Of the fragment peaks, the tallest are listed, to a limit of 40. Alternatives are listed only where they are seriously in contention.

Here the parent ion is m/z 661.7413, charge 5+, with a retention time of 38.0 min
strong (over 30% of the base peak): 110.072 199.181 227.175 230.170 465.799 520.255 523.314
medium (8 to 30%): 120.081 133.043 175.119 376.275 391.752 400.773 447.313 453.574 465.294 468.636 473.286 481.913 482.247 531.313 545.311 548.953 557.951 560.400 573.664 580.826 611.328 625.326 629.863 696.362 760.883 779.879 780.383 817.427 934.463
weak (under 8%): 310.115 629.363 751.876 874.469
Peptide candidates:
1. [TMT6plex]-VNK[TMT6plex]EC[Carbamidomethyl]C[Carbamidomethyl]HGDLLEC[Carbamidomethyl]ADDRAE[Methyl]LAK[TMT6plex] (confidence 70%)
2. [TMT6plex]-VNK[TMT6plex]EC[Carbamidomethyl]C[Carbamidomethyl]HGDLLEC[Carbamidomethyl]ADD[Methyl]RAELAK[TMT6plex] (confidence 10%)
3. [TMT6plex]-VNK[TMT6plex]EC[Carbamidomethyl]C[Carbamidomethyl]HGDLLEC[Carbamidomethyl]ADDR[Methyl]AELAK[TMT6plex] (confidence 5%)
The peaks do not settle the modification site.
Protein match: Albumin (Alb, P07724)
Peak labels (top candidate): 110.072 is Imm-H | 133.043 is Imm-C(cam) | 199.181 is int LL-CO | 227.175 is int LL | 230.170 is whole tag | 310.115 is int HGD | 376.275 is y1 | 400.773 is b3++ | 447.313 is y2 | 465.294 is b4++ | 465.799 is y6++ | 481.913 is b8+++ | 482.247 is b8+++ isotope | 520.255 is b9+++ | 523.314 is y7++ | 545.311 is b5++ | 557.951 is b10+++ | 560.400 is y3 | 580.826 is y8++ | 625.326 is b6++ | 696.362 is y10++ | 751.876 is y11-H2O++ | 760.883 is y11++ | 779.879 is b9++ | 780.383 is b9++ isotope | 817.427 is y12++

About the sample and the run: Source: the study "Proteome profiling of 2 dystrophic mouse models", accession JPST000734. The sample is from Mus musculus. Recorded for this sample: strain: C57BL/6 background; material: tibialis anterior muscle; health: mixed: healthy and Duchenne muscular dystrophy models; multiplexed genotypes: wild type, mdx, mdx52 (3 mice each); fraction: IEF fraction 72. The proteins had been digested by trypsin. Fragment spectra were generated by HCD and measured on Q Exactive.